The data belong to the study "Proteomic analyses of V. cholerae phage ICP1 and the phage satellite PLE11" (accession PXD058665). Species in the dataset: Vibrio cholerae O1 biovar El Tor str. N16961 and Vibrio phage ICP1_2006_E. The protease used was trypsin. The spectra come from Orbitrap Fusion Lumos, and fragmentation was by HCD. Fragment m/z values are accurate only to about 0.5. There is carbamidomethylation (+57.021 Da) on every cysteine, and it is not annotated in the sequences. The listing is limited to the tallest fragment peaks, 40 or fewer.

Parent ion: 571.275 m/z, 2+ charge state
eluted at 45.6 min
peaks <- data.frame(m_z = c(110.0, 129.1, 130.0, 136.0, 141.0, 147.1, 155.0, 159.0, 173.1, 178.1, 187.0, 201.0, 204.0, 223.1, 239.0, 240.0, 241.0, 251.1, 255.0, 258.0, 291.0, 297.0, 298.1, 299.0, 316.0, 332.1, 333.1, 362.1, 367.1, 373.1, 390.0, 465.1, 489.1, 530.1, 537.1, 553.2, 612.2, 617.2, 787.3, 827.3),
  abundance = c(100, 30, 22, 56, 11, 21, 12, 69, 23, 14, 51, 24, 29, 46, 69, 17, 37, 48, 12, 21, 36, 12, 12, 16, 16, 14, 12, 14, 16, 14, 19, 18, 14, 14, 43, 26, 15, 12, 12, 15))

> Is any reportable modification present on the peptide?
Yes, oxidation on M5.

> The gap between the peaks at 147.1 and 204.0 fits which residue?
A gap of 56.9 fits glycine (G), residue mass 57.0.

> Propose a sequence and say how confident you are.
1. HLVDM(ox)YYGK (0.99)

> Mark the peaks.
136.0: immonium Y | 187.0: y2-NH3+ | 251.1: b2+ | 223.1: a2+ | 129.1: y1-H2O+ | 204.0: y2+ | 147.1: y1+ | 465.1: b4+ | 367.1: y3+ | 612.2: b5+ | 332.1: b3-H2O+ | 530.1: y4+

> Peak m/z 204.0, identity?
Peak at m/z 204.0, assigned y2+: the last 2 residues (GK), charge 1+.

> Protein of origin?
Putative Gp5 baseplate hub subunit and tail lysozyme (ORF207, F1D1N1, Vibrio phage), residues 64 to 72.

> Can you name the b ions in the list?
b2, b4 and b5.